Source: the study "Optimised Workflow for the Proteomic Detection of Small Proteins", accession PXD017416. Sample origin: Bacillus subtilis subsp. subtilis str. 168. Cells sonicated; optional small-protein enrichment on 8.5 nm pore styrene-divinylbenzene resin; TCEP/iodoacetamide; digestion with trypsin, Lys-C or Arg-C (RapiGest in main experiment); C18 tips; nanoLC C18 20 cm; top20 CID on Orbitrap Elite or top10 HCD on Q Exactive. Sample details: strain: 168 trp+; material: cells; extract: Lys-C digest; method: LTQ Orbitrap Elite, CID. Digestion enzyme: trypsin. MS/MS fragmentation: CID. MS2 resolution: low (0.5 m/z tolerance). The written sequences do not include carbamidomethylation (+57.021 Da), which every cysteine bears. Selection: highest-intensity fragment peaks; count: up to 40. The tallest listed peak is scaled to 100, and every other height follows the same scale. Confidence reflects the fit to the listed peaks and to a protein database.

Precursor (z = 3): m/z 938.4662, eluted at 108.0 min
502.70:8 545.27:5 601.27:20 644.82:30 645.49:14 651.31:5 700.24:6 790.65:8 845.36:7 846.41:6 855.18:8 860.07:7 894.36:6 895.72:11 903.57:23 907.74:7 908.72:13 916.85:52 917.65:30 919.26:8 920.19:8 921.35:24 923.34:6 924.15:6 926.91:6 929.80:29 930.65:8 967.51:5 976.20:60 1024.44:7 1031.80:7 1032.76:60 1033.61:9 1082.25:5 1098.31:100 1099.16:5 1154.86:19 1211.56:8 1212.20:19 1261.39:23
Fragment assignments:
y5 545.27
y12++ 644.82
y14++ 790.65
y15++ 855.18
y16++ 919.26
y17++ 976.20
y17+++ 651.31
y18++ 1032.76
y19++ 1098.31
y20++ 1154.86
y21++ 1211.56
y22++ 1261.39
y23+++ 895.72
b5-H2O 601.27
b7-H2O 845.36
Candidate: EYVNLMINQEYQPSTPTFLNAGRK - 0.99
PTMs: none | Elemental formula: C125H193N33O39S | Theoretical neutral mass: 2812.3854 Da | Precursor error: -3.1 ppm | Share of listed intensity explained: 54% | Taxon: Bacillus subtilis | Residues whose order the peaks leave open: Y11-Q12, P13-L19, N20-K24